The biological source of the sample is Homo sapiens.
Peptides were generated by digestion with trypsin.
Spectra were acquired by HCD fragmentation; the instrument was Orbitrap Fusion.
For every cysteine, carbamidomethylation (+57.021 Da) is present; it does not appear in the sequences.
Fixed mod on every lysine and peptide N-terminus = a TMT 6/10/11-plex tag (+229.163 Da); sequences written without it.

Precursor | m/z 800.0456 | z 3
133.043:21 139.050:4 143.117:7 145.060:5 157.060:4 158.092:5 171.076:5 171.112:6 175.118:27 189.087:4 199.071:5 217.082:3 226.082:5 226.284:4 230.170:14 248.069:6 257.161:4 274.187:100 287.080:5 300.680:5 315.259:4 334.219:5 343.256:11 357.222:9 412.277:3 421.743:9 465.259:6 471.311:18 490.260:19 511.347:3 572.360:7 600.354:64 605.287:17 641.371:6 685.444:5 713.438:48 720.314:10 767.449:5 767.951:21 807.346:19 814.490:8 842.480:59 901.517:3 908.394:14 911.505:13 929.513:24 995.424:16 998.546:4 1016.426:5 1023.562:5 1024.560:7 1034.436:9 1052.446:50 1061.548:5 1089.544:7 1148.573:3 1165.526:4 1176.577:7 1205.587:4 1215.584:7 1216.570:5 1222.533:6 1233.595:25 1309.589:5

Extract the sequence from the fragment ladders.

In neutral form, the 3+ precursor at m/z 800.0456 has a mass of 2397.115 Da.

y ladder (C-terminus first), start = water + proton (19.018):
y1 175.118: +156.100 = R
y2 274.187: +99.069 = V
y4 490.260: +216.073 = perhaps D + T, or E + S (order unknown)
y5 605.287: +115.027 = D
y6 720.314: +115.027 = D
y7 807.346: +87.032 = S
y8 908.394: +101.048 = T
y9 995.424: +87.030 = S
y10 1052.446: +57.022 = G
y11 1165.526: +113.080 = L/I
y13 1309.589: +144.063 = perhaps G + S (order unknown)
Taking the last y ion from MH+ leaves 1088.53 = an unresolved gap

b ions, from the N-terminus, starting at a proton (1.007):
b1 343.256: +342.249 = L/I with the terminal +229.16
b2 471.311: +128.055 = Q
b3 600.354: +129.043 = E
b4 713.438: +113.084 = L/I
b5 842.480: +129.042 = E
b6 929.513: +87.033 = S
b7 1089.544: +160.031 = C(+57.02)
b8 1176.577: +87.033 = S
b9 1233.595: +57.018 = G

These singly charged ions give only part of the sequence: LQELESCSGLGSTSDD(216.073 Da)VR. Mass does not tell L from I, so L stands for either.

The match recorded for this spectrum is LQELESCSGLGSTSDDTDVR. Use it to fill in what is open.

216.073 Da is TD, whose residues add up to 216.075.
The whole peptide comes to 2397.117 Da, against 2397.115 measured.

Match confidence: 0.99
Ions assigned:
| m/z | ion |
|---|---|
| 133.04 | C(cam) immonium |
| 143.12 | int(GL-CO) |
| 145.06 | int(SG) |
| 158.09 | y1-NH3 |
| 171.08 | int(ST-H2O) |
| 171.11 | int(GL) |
| 175.12 | y1 |
| 189.09 | int(ST) |
| 199.07 | int(ES-H2O) |
| 217.08 | int(ES) |
| 230.17 | intact tag |
| 248.07 | int(SC) |
| 257.16 | y2-NH3 |
| 274.19 | y2 |
| 315.26 | a1 |
| 343.26 | b1 |
| 471.31 | b2 |
| 490.26 | y4 |
| 572.36 | a3 |
| 600.35 | b3 |
| 605.29 | y5 |
| 685.44 | a4 |
| 713.44 | b4 |
| 720.31 | y6 |
| 807.35 | y7 |
| 814.49 | a5 |
| 842.48 | b5 |
| 901.52 | a6 |
| 908.39 | y8 |
| 911.51 | b6-H2O |
| 929.51 | b6 |
| 995.42 | y9 |
| 1034.44 | y10-H2O |
| 1052.45 | y10 |
| 1061.55 | a7 |
| 1089.54 | b7 |
| 1148.57 | a8 |
| 1165.53 | y11 |
| 1176.58 | b8 |
| 1215.58 | b9-H2O |
| 1216.57 | b9-NH3 |
| 1233.60 | b9 |
| 1309.59 | y13 |